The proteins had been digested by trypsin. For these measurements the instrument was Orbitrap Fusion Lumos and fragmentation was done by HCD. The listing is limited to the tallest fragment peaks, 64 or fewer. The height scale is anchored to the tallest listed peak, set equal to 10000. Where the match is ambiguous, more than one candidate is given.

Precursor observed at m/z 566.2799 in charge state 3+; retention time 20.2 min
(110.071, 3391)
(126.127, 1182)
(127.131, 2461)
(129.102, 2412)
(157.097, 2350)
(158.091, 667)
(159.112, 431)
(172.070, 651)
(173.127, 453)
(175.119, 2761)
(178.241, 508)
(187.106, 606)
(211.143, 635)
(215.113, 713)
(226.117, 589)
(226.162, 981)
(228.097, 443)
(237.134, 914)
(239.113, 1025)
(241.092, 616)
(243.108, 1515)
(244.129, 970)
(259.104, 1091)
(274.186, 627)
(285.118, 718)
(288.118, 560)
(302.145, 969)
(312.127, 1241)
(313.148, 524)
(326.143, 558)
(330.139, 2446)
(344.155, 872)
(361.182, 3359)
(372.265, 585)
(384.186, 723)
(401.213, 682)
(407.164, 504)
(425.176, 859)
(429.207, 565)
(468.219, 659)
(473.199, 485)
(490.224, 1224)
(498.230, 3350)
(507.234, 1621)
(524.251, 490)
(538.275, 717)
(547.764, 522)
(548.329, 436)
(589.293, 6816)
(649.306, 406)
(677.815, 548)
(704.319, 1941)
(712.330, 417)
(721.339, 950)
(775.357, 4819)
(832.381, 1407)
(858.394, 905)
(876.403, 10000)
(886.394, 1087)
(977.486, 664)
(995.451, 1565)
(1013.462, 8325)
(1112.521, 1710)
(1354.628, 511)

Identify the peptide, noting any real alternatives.
1) VGVSGGGAVHTADVEGER, probability 99%

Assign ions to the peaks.
immonium H at 110.07, a2 at 129.10, b2 at 157.10, y1-17 at 158.09, int VS-28 at 159.11, int GGG at 172.07, y1 at 175.12, int VS at 187.11, int GVS-18 at 226.12, int VH at 237.13, int HT at 239.11, int GGGA at 243.11, int GVS at 244.13, int SGGG at 259.10, int TAD at 288.12, y3-17 at 344.16, y3 at 361.18, int HTAD at 425.18, y4-17 at 473.20, y4 at 490.22, y9-18^2 at 498.23, y9^2 at 507.23, y10-18^2 at 547.76, y5 at 589.29, y13^2 at 649.31, y14^2 at 677.82, y6 at 704.32, y15-18^2 at 712.33, y15^2 at 721.34, y7 at 775.36, y8-18 at 858.39, y8 at 876.40, y9-18 at 995.45, y9 at 1013.46, y10 at 1112.52, y14 at 1354.63

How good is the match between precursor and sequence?
The error is +0.1 ppm relative to the theoretical m/z of 566.2798.

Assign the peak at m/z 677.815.
The identity of the m/z 677.815 peak is y14^2: the last 14 residues (GGGAVHTADVEGER), charge 2+.